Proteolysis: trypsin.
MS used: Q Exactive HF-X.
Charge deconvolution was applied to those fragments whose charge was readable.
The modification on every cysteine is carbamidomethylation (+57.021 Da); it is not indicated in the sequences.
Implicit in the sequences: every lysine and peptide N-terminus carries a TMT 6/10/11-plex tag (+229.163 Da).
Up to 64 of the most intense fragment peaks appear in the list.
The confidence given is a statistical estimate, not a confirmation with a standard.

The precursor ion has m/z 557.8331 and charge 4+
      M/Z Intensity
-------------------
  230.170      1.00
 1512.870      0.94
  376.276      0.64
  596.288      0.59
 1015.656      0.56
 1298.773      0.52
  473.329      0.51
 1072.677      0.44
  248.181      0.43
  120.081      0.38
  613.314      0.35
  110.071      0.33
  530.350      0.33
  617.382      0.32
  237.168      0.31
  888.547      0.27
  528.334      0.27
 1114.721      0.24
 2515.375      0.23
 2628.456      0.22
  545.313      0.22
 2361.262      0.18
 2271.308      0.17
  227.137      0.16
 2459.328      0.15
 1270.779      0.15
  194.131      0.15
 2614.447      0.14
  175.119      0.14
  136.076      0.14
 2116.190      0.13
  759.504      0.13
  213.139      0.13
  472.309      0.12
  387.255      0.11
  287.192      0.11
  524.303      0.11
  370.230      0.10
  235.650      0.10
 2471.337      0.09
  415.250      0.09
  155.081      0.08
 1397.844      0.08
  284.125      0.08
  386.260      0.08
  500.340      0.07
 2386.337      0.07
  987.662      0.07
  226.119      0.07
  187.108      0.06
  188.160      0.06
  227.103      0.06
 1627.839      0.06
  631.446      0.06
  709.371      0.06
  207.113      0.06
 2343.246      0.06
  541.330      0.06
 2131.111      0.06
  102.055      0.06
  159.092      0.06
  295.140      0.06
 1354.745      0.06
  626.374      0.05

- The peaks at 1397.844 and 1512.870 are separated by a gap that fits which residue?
  That is a gap of 115.026, so it matches aspartate (D) (residue mass 115.027).

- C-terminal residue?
  It is lysine (K).

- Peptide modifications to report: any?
  None to report.

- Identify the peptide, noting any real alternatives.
  1. SLDIKGPEVDVSGPK - 99%

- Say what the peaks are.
  imm E = 102.055, tag ion = 230.170, y2^2+ = 237.168, internal-GPE = 284.125, y1 = 376.276, y2 = 473.329, b6-NH3^2+ = 528.334, y3 = 530.350, b3 = 545.313, y4 = 617.382, a5 = 987.662, b5 = 1015.656, b6 = 1072.677, a8 = 1270.779, b8 = 1298.773, b9 = 1397.844, b10 = 1512.870

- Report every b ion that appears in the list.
  b3, b5, b6, b8, b9 and b10.

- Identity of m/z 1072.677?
  Ion b6 is the peak at m/z 1072.677: the first 6 residues (SLDIKG), charge 1+.

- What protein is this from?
  Neuroblast differentiation-associated protein AHNAK (AHNAK, Q09666), residues 3326 to 3340.